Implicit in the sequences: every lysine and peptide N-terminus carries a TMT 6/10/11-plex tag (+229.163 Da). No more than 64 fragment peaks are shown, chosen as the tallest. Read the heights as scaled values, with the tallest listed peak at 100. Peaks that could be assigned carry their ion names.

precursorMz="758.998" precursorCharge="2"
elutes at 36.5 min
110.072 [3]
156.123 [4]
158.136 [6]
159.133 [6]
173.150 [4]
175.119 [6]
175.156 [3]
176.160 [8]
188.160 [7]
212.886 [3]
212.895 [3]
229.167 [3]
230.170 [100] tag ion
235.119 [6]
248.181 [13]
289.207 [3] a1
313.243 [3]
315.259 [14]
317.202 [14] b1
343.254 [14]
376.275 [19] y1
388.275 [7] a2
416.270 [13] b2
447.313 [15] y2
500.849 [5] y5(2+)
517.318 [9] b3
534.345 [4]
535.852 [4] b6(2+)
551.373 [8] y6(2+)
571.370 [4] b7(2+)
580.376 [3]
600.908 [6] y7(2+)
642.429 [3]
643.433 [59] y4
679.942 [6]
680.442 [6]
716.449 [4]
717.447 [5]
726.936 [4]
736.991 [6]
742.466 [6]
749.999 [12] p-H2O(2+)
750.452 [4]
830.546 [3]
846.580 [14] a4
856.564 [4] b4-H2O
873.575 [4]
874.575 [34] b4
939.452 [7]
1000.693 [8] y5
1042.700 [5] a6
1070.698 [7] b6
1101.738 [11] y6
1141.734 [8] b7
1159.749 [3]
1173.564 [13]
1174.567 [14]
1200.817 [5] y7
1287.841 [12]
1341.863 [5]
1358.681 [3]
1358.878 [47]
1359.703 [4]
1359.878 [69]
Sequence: SVTKPVAK (high, 99%)
PTMs: only the fixed ones; Molecular formula: C61[13C]12H128N13[15N]3O17; Matched intensity: 52%; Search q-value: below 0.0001; From protein: Junctophilin (JPH1, A0A9L0SD85); Protein positions: 595-602; Protein's organism: Equus caballus; Stretches of unproven order: P5-V6

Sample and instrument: The specimen is from Equus caballus. Sample conditions: strain: Warmblood; material: gluteus medius muscle; mixed groups: myofibrillar myopathy and control horses in one TMT10 set; extract: RIPA buffer protein extract, tryptic peptides. Digested with trypsin. Acquired on Q Exactive HF.